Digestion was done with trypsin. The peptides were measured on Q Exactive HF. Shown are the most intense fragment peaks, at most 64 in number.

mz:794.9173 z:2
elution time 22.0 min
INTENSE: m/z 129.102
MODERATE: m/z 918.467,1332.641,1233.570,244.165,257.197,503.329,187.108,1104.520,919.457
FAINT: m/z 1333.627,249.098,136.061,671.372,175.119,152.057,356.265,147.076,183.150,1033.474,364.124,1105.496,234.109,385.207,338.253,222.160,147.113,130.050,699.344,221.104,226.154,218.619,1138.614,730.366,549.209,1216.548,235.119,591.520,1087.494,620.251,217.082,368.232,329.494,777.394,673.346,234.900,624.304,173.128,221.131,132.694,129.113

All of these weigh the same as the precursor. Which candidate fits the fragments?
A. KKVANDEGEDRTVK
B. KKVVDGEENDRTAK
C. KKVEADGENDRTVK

C, that is, KKVEADGENDRTVK.

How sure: 99%
Fragment assignments: y1 147.113, y4 503.329, y8 918.467, y10 1104.520, y11 1233.570, y12 1332.641, b2 257.197, b3 356.265, b6 671.372, y1-H2O 129.102, y10-NH3 1087.494, y11-NH3 1216.548, b3-H2O 338.253, immonium R 129.113